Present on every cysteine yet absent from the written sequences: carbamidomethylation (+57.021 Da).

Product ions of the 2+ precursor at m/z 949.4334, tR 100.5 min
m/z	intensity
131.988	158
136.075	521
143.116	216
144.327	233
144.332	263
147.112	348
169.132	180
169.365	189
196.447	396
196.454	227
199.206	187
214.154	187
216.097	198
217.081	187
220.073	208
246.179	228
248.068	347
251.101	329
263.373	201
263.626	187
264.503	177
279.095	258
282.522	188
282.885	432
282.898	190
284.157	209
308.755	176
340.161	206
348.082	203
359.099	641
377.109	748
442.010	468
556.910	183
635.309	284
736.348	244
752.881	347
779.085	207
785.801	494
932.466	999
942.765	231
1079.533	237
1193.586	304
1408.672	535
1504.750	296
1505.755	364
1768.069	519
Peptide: CSELSQNFPVTEEMVK
ID confidence: 99%
Molecular formula: C80H128N20O29S2
Precursor error: -4.0 ppm
Intensity explained: 39%
Observed mass: 1896.852 Da
Fragment matches:
- y8, 932.466
- b3, 377.109
- b3-H2O, 359.099
- y12, 1408.672
- y1, 147.112
- b2, 248.068
- y10, 1193.586
- y5, 635.309
- y6, 736.348
- y9, 1079.533
- y2, 246.179
- a2, 220.073
- internal SQ, 216.097
- internal SE, 217.081

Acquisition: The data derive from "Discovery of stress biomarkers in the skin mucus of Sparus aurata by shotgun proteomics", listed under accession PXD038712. The specimen is from Sparus aurata. Conditions of this sample: material: skin mucus; treatment: hypoxia. Protease for the digest: trypsin. The peptides were measured on Q Exactive.